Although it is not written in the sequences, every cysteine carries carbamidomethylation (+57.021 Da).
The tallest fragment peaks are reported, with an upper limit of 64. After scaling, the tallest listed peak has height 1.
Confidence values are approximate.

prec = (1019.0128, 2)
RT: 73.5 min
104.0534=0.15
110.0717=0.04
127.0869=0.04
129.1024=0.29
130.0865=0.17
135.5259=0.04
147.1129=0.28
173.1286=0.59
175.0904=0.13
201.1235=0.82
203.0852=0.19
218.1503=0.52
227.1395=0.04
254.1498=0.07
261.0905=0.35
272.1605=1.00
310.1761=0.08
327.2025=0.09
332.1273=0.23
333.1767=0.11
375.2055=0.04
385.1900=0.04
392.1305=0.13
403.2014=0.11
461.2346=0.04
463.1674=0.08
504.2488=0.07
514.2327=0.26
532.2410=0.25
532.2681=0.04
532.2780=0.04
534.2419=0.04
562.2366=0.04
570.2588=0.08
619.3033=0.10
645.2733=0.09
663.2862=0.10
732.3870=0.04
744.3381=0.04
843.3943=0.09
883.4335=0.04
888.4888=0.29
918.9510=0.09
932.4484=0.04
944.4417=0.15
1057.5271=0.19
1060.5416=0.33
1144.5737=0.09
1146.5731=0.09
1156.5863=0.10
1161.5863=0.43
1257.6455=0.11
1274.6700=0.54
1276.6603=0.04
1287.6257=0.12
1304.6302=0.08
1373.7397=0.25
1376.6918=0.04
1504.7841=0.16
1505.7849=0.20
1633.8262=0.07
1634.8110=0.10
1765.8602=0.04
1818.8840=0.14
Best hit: SLRGYHRSFGLDDDSLAK, 0.55
Observed mass: 2036.011 Da
Marked peaks:
ion	m/z
y1	147.11
y2	218.15
y16++	918.95
b2	201.12
b10	1161.59
b11	1274.67
y1-H2O	129.10
y1-NH3	130.09
y16-H2O	1818.88
b10-NH3	1144.57
b11-NH3	1257.65
a2	173.13
internal SLA-H2O	254.15
internal SLA	272.16
imm. H	110.07

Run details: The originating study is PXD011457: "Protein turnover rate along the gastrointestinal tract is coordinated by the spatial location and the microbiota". Material from Mus musculus was analysed. Enzyme used for proteolysis: trypsin. Note that fragmentation was by HCD.